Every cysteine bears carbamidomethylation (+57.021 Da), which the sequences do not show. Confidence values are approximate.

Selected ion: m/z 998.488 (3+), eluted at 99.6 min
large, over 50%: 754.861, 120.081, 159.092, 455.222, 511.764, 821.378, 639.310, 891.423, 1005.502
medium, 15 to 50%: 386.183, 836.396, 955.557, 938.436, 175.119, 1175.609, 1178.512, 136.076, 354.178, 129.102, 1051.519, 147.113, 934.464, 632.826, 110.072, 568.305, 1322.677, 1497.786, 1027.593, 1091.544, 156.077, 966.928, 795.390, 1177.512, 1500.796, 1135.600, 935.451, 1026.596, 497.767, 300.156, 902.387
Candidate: RVCEHLNLLEEDYFGLAIWDNATSK
Estimated probability: 99%
PTMs: only the fixed ones
Chemical formula: C133H201N35O42S
Explained intensity: 59%
Protein's organism: Homo sapiens
Neutral mass: 2992.442 Da
Residues the ladder does not order: R1-L6, E11-D12, W19-S24
Assignments:
147.11 → y1 +K
821.38 → y7
934.46 → y8 +I
1005.50 → y9 +A
1175.61 → y11 +GL
1322.68 → y12 +F
795.39 → b6
455.22 → b7^2 +N
511.76 → b8^2 +L
1135.60 → b9 +L
568.31 → b9^2
632.83 → b10^2 +E
754.86 → b12^2 +ED
836.40 → b13^2 +Y
938.44 → b15^2 +FG
129.10 → y1-18
891.42 → b7-18
110.07 → immonium H
120.08 → immonium F
136.08 → immonium Y

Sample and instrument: The sample derives from Homo sapiens. Conditions of this sample: material: kidney tissue; method: LC-MS/MS, Q Exactive HF. Cleavage enzyme: trypsin. The technique used to fragment the peptides was HCD.